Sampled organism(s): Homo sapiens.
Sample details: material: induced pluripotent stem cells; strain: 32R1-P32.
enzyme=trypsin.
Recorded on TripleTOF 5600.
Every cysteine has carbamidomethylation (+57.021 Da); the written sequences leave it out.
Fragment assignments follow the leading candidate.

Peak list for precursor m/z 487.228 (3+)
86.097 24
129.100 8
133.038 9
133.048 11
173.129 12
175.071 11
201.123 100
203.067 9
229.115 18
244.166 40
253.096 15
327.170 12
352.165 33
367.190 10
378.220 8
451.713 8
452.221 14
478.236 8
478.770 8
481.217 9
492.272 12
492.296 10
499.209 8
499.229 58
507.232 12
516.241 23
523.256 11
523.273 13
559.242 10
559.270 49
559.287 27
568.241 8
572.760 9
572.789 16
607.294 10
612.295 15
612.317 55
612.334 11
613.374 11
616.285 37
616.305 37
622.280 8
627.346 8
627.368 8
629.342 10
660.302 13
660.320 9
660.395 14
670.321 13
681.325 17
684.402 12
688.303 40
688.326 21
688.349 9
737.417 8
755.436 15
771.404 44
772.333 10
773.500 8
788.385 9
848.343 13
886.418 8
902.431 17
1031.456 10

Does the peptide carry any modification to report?
No, nothing to report.

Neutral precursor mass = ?
M = (m/z − 1.00728) × 3 = 1458.662 Da.

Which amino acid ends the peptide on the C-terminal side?
Arginine [R].

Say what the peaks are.
immonium L/I at 86.10 | a2 at 201.12 | b2 at 229.12 | y8++ at 451.71 | y3 at 452.22 | y9-H2O++ at 507.23 | y9++ at 516.24 | y4 at 523.26 | y10++ at 572.79 | y11-H2O++ at 607.29 | y11++ at 616.29 | y5 at 660.32 | y7 at 788.39 | y8 at 902.43 | y9 at 1031.46

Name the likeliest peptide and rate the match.
1. DLSLENGAHAYNR: probable, 90%

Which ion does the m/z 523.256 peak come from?
m/z 523.256 is labelled y4, which refers to the last 4 residues (AYNR), charge 1+.

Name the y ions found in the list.
y3, y4, y5, y7, y8, y9, y10 and y11.